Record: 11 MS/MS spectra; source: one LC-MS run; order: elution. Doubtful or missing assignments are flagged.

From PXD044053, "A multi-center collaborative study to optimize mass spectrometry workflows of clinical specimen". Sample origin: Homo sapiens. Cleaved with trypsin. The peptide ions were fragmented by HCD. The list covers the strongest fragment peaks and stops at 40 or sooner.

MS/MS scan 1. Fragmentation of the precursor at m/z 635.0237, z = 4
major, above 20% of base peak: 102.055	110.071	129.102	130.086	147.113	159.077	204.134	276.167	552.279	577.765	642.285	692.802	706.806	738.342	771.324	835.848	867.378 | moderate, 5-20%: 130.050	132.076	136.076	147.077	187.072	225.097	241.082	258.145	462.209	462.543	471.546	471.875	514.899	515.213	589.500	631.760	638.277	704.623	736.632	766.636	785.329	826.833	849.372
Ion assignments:
  147.113 y1+
  552.279 y4+
  738.342 y6+
  867.378 y7+
  225.097 b2+
  577.765 b9++
  642.285 b10++
  706.806 b11++
  471.546 b11+++
  771.324 b12++
  835.848 b13++
  129.102 y1-H2O+
  130.086 y1-NH3+
  258.145 y2-NH3+
  849.372 y7-H2O+
  826.833 b13-H2O++
  159.077 internal EG-CO
  187.072 internal EG
  102.055 imm. E
  110.071 imm. H
  136.076 imm. Y
Proposed peptide: HSEK(cam)SQREDEEEEEGENYQK
Match confidence: very weak

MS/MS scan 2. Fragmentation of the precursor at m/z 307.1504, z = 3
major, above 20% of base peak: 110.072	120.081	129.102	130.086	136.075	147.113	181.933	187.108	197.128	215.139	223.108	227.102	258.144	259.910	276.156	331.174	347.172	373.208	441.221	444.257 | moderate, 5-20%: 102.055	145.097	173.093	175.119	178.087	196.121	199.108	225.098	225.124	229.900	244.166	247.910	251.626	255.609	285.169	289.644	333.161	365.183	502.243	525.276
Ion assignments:
  147.113 y1+
  244.166 y2+
  373.208 y3+
  187.108 y3++
  251.626 y4++
  129.102 y1-H2O+
  130.086 y1-NH3+
  102.055 imm. E
Proposed peptide: QC(cam)KEEPK as its M+1 isotope
Match confidence: moderate

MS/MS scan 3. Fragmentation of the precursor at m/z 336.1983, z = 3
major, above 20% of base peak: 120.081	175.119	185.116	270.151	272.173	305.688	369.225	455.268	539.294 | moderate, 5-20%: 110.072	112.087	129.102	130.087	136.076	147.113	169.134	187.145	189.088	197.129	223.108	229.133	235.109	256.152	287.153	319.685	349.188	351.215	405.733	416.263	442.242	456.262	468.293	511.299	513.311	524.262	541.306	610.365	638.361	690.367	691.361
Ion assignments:
  175.119 y1+
  272.173 y2+
  369.225 y3+
  185.116 y3++
  468.293 y4+
  405.733 y7++
  455.268 y8++
  197.129 b2+
  539.294 b5+
  270.151 b5++
  638.361 b6+
  319.685 b6++
  351.215 y3-H2O+
  169.134 a2+
  511.299 a5+
  610.365 a6+
  442.242 internal VRGE
  112.087 imm. R-NH3
Proposed peptide: PVRGEVPPR
Match confidence: very strong
Protein's organism: Homo sapiens

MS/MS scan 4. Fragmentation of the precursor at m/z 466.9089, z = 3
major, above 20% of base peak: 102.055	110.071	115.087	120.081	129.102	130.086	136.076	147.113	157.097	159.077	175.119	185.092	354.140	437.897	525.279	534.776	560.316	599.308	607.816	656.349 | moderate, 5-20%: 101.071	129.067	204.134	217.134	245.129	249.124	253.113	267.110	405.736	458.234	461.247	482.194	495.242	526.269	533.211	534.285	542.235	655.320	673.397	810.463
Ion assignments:
  147.113 y1+
  560.316 y4+
  673.397 y5+
  810.463 y6+
  405.736 y6++
  534.285 y8++
  607.816 y9++
  656.349 y10++
  437.897 y10+++
  185.092 b2+
  129.102 y1-H2O+
  130.086 y1-NH3+
  461.247 y7-NH3++
  525.279 y8-H2O++
  599.308 y9-NH3++
  157.097 a2+
  217.134 internal PF-CO
  245.129 internal PF
  542.235 internal FEQH
  101.071 imm. Q
  102.055 imm. E
  110.071 imm. H
  120.081 imm. F
Proposed peptide: SPFEQHIK(cam)NNK
Match confidence: moderate

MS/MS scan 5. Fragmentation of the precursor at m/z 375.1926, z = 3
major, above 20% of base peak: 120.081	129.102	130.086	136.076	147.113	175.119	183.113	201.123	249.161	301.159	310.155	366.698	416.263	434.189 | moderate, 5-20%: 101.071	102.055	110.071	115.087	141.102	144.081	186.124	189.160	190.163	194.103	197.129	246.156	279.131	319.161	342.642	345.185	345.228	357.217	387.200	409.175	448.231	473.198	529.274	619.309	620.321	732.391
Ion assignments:
  147.113 y1+
  319.161 y3+
  619.309 y5+
  310.155 y5++
  732.391 y6+
  366.698 y6++
  448.231 y7++
  129.102 y1-H2O+
  130.086 y1-NH3+
  102.055 a1+
  201.123 a2+
  473.198 internal K(cm)NGD
  136.076 imm. Y
Proposed peptide: EVYIK(cm)NGDK
Match confidence: moderate

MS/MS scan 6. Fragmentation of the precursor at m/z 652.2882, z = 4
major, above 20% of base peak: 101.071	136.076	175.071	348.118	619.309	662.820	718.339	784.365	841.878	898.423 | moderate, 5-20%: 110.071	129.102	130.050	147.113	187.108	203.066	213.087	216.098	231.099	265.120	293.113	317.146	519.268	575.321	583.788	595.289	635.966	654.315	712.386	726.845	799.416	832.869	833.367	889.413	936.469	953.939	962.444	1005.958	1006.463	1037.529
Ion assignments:
  575.321 y4+
  712.386 y5+
  799.416 y6+
  936.469 y7+
  1037.529 y8+
  519.268 y8++
  583.788 y9++
  619.309 y10++
  662.820 y11++
  726.845 y12++
  784.365 y13++
  841.878 y14++
  898.423 y15++
  962.444 y16++
  1005.958 y17++
  203.066 b2+
  654.315 y11-NH3++
  718.339 y12-NH3++
  832.869 y14-H2O++
  833.367 y14-NH3++
  889.413 y15-H2O++
  953.939 y16-NH3++
  348.118 b3-H2O+
  175.071 a2+
  213.087 internal ET-H2O
  216.098 internal SQ
  231.099 internal ET
  265.120 internal YE-CO
  293.113 internal YE
  317.146 internal TSQ
  101.071 imm. Q
  110.071 imm. H
  136.076 imm. Y
  1006.463 y17++ M+1
Proposed peptide: DSYETSQLDDQSAETHSHK(cam)QSR
Match confidence: moderate
Next best: DSYETSQLDDQSAETHSH(cam)KQSR [very weak]
Positional isomers that this scan does not fully resolve.

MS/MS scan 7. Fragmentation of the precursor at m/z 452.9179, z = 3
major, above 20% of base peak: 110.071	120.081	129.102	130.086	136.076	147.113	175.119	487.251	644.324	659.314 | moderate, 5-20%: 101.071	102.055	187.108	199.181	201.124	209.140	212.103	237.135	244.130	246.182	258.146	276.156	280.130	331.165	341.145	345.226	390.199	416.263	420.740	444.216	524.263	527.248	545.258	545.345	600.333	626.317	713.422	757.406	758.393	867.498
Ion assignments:
  147.113 y1+
  276.156 y2+
  390.199 y3+
  487.251 y4+
  244.130 y4++
  600.333 y5+
  713.422 y6+
  444.216 b3+
  545.258 b4+
  644.324 b5+
  757.406 b6+
  129.102 y1-H2O+
  130.086 y1-NH3+
  258.146 y2-H2O+
  527.248 b4-H2O+
  626.317 b5-H2O+
  102.055 a1+
  201.124 internal TV
  212.103 internal PN
  341.145 internal PNE
Proposed peptide: EK(cam)ETVIIPNEK
Match confidence: weak
Next best: (cam)-EKETVIIPNEK [very weak]
Positional isomers that this scan does not fully resolve.

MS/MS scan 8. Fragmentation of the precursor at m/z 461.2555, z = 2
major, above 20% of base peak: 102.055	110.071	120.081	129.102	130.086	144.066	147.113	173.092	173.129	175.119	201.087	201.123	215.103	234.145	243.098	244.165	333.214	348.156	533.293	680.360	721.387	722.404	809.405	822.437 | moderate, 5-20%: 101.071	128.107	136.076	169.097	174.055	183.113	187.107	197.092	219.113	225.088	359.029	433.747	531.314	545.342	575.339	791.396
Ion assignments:
  147.113 y1+
  244.165 y2+
  531.314 y5+
  721.387 y6+
  822.437 y7+
  201.123 b2+
  129.102 y1-H2O+
  130.086 y1-NH3+
  183.113 b2-H2O+
  173.129 a2+
Proposed peptide: VTW(kyn)STVPK
Match confidence: strong
Protein's organism: Homo sapiens

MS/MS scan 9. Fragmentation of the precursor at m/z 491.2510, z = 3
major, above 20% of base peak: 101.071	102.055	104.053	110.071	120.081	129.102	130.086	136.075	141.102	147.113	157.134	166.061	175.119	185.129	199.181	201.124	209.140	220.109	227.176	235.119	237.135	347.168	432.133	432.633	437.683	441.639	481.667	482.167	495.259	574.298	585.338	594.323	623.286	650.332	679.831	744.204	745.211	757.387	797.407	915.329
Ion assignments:
  147.113 y1+
  495.259 y4+
  594.323 y5+
  679.831 y11++
  129.102 y1-H2O+
  130.086 y1-NH3+
  201.124 a2+
  101.071 imm. Q
  104.053 imm. M
  120.081 imm. F
Proposed peptide: IDRFM(ox)QAVTGW(kyn)K
Match confidence: weak

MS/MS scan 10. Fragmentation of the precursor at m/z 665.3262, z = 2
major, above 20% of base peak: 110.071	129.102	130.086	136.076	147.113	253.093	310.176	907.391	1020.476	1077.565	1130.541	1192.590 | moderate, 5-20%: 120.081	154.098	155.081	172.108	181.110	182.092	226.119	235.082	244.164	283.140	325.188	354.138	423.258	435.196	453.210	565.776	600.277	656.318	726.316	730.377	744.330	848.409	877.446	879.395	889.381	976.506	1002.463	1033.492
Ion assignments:
  147.113 y1+
  310.176 y2+
  423.258 y3+
  325.188 b3+
  907.391 b7+
  1020.476 b8+
  129.102 y1-H2O+
  130.086 y1-NH3+
  889.381 b7-H2O+
  1002.463 b8-H2O+
  879.395 a7+
  656.318 precursor-H2O++
  110.071 imm. H
  136.076 imm. Y
Proposed peptide: NLPMC(cam)H(cam)PLYK
Match confidence: very weak
Next best: NLPM(cam)C(cam)HPLYK [very weak]
Positional isomers that this scan does not fully resolve.

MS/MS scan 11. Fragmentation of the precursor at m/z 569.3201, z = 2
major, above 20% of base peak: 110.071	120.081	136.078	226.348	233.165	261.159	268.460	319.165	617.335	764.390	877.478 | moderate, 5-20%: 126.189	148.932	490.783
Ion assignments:
  319.165 y3+
  617.335 y6+
  764.390 y7+
  877.478 y8+
  261.159 b2+
  233.165 a2+
  120.081 imm. F
Proposed peptide: FLLFGIQDGK
Match confidence: strong